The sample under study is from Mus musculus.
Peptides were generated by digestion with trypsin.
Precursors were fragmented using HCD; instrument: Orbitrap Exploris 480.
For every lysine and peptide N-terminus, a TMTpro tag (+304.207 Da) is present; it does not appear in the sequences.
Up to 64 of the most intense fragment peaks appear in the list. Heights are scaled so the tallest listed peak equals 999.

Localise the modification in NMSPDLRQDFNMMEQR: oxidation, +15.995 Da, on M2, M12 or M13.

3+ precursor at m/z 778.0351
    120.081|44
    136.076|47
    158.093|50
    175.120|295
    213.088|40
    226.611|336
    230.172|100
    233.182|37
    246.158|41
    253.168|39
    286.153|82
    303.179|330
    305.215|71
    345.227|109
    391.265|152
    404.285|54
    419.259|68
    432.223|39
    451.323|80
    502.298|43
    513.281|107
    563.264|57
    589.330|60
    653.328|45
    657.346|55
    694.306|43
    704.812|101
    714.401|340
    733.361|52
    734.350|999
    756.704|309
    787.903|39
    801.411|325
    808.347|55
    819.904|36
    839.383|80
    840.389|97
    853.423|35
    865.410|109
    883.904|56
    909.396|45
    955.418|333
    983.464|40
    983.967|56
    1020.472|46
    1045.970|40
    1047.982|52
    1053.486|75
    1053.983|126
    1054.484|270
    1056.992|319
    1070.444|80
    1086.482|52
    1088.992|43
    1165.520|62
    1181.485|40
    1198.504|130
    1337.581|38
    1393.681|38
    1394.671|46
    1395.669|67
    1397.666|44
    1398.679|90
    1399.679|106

The modification lies on M2, hence NM(+15.99)SPDLRQDFNMMEQR. Putting the modification on M2 matches y11++ at 734.350, y7 at 955.418 and y9 at 1198.504; putting it on M12 does not. The evidence from y11++ at 734.350, y7 at 955.418 and y9 at 1198.504 fits M2 and not M13.

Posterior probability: 99%
Ion assignments: 175.120 [y1], 303.179 [y2], 432.223 [y3], 563.264 [y4], 694.306 [y5], 808.347 [y6], 955.418 [y7], 1070.444 [y8], 1198.504 [y9], 734.350 [y11++], 840.389 [y13++], 883.904 [y14++], 419.259 [b1], 653.328 [b3], 865.410 [b5], 819.904 [b11++], 158.093 [y1-NH3], 286.153 [y2-NH3], 1181.485 [y9-NH3], 1337.581 [y10-NH3], 502.298 [b2-CH4SO], 589.330 [b3-CH4SO], 733.361 [b4-NH3], 801.411 [b5-CH4SO], 391.265 [a1], 756.704 [p-CH4SO+++], 213.088 [int(PD)], 513.281 [int(DLRQ)], 120.081 [Imm-F], 305.215 [intact tag]